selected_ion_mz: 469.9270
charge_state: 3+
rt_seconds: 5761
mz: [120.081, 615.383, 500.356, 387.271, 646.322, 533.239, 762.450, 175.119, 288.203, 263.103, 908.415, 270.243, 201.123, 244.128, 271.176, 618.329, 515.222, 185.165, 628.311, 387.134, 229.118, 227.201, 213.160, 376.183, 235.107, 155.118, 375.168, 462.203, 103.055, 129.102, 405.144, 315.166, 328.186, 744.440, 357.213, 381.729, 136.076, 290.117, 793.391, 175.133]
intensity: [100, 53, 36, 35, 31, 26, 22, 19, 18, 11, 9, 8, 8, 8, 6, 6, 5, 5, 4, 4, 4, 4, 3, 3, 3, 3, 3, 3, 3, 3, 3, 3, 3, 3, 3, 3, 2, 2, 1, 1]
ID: KDMSALFDLVLR [almost certain]
Modified residues: none
Chemical formula: C63H106N16O18S
Theoretical neutral mass: 1406.7592 Da
Mass error: -0.0 ppm
Intensity explained: 93%
Protein's organism: Paracoccus denitrificans
Measured neutral mass: 1406.759 Da
Peak labels: 120.08 [imm. F], 175.12 [y1], 185.17 [LV-CO internal], 201.12 [DL-CO internal], 213.16 [LV internal], 229.12 [DL internal], 235.11 [FD-CO internal], 244.13 [b2], 263.10 [FD internal], 271.18 [y2-NH3], 288.20 [y2], 290.12 [MSA internal], 328.19 [DLV internal], 375.17 [b3], 376.18 [LFD internal], 381.73 [y6++], 387.27 [y3], 405.14 [DMSA internal], 462.20 [b4], 500.36 [y4], 515.22 [b5-H2O], 533.24 [b5], 615.38 [y5], 618.33 [a6], 628.31 [b6-H2O], 646.32 [b6], 744.44 [y6-H2O], 762.45 [y6], 793.39 [b7], 908.42 [b8]

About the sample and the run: The sample derives from Paracoccus denitrificans SD1. The sample: material: cells. Cleavage enzyme: trypsin. The mass spectrometer used was Orbitrap Exploris 480, with HCD as the fragmentation method.